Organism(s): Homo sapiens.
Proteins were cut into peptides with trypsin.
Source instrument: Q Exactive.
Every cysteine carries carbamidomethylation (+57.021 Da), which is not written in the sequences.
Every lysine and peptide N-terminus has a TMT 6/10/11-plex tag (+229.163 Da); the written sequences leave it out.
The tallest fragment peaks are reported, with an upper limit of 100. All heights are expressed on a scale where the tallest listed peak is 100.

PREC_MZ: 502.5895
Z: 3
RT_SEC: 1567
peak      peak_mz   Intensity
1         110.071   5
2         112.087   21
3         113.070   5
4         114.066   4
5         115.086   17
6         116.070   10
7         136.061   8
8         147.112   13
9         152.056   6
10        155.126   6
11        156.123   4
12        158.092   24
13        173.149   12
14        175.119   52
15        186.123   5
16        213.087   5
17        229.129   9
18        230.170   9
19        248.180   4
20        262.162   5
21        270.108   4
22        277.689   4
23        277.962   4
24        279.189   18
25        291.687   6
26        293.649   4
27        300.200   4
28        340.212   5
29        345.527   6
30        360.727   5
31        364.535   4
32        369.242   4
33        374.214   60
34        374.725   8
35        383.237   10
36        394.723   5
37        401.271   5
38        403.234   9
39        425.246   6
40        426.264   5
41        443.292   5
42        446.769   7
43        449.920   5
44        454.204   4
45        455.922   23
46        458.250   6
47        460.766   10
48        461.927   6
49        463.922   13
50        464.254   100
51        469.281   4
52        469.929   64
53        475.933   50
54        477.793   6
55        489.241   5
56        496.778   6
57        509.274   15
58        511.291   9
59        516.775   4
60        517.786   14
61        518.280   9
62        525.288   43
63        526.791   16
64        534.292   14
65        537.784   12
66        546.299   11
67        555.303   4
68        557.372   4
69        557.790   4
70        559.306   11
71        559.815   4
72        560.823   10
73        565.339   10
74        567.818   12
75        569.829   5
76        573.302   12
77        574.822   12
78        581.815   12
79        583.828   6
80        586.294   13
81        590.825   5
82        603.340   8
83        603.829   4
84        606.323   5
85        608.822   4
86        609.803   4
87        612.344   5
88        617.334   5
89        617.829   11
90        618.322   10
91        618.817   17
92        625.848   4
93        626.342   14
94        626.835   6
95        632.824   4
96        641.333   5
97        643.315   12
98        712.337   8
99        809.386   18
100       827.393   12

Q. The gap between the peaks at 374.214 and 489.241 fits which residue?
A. Subtraction gives 115.027, which matches the residue mass of aspartate (D) (115.027).

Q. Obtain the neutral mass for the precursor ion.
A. 1504.747 Da, from (m/z − 1.00728) × 3.

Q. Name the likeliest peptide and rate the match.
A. GRRPS(ph)GPDGAAR 0.99

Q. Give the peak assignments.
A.
175.119 y1
374.214 y4
489.241 y5
586.294 y6
293.649 y6(2+)
643.315 y7
443.292 b2
300.200 b3(2+)
158.092 y1-17
229.129 y2-17
712.337 y8-98
809.386 y9-98
426.264 b2-17
291.687 b3-17(2+)
340.212 b4-17(2+)
383.237 b5-98(2+)
517.786 b8-98(2+)
546.299 b9-98(2+)
581.815 b10-98(2+)
617.334 b11-98(2+)
469.929 parent-98(3+)
270.108 int GPD
112.087 Imm-R-17
230.170 cleaved tag

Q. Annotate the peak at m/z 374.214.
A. The signal at m/z 374.214 corresponds to y4, namely the last 4 residues (GAAR), charge 1+.